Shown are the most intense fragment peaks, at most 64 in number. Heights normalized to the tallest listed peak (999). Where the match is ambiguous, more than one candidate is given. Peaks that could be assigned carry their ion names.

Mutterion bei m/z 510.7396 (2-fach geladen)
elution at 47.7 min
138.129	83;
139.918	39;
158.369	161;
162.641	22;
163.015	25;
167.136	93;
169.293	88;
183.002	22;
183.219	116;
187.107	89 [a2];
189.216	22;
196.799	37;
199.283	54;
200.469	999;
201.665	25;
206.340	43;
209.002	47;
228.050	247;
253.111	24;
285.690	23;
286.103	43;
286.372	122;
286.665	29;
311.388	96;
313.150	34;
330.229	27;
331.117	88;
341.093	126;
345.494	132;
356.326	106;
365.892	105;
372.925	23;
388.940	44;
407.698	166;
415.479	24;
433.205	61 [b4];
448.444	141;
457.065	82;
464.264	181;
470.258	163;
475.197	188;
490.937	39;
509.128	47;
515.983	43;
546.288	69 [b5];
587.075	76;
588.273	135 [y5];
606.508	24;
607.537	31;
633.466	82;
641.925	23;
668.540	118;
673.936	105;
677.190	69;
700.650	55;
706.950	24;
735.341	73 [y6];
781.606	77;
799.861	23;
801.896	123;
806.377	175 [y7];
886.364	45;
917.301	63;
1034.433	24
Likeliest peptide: DVAFIGFHD (confidence 80%)

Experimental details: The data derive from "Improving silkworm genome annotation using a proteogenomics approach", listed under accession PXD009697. The sample originates from Bombyx mori. Proteins were subjected to digestion with trypsin. Spectrometer: LTQ Orbitrap.